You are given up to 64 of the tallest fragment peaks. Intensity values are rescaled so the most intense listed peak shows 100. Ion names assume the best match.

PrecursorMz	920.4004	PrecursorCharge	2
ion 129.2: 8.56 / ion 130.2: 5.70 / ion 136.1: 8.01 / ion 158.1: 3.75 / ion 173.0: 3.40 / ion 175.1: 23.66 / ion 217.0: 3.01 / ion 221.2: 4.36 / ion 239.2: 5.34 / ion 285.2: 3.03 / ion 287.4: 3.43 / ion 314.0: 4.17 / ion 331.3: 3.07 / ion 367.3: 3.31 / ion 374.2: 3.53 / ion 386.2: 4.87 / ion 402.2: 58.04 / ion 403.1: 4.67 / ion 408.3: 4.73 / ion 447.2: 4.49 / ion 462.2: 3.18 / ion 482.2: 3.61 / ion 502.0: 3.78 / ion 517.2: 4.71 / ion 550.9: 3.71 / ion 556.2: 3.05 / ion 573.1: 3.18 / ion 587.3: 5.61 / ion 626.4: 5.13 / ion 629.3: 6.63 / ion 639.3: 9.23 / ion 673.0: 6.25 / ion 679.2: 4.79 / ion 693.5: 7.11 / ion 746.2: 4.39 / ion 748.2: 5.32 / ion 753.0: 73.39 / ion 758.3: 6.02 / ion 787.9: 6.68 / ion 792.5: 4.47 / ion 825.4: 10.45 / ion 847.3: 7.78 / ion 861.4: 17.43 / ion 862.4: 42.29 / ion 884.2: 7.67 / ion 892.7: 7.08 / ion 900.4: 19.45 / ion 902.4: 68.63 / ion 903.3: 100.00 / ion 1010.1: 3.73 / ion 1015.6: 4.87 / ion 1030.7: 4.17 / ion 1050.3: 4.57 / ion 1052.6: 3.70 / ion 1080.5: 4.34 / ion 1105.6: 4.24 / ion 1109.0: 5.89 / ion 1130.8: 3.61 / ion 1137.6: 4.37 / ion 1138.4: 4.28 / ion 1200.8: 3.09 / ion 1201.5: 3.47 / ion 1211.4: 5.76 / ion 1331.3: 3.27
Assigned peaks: {"158.1": "y1-NH3", "175.1": "y1", "221.2": "b2", "482.2": "y4", "629.3": "y5", "639.3": "b5", "753.0": "y13(2+)", "758.3": "y6", "825.4": "b7", "900.4": "y8", "1015.6": "y9", "1201.5": "y11", "1211.4": "b11"}
Proposed peptide: YGDFRADDAAEFGYSR (secure)
PTMs: none; Theoretical neutral mass: 1838.7860 Da; Matched intensity: 26%; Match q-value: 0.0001; Stretches of unproven order: Y1-G2, F4-R5, A6-D7, G13-S15

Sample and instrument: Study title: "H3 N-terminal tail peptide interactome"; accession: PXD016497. organism=Xenopus laevis. The sample: material: egg extract; extract: biotinylated H3.3 N-terminal tail peptide pull-down, streptavidin beads. Digestion enzyme: trypsin. These are HCD spectra acquired on Orbitrap Fusion. Fragment m/z values are accurate only to about 0.5.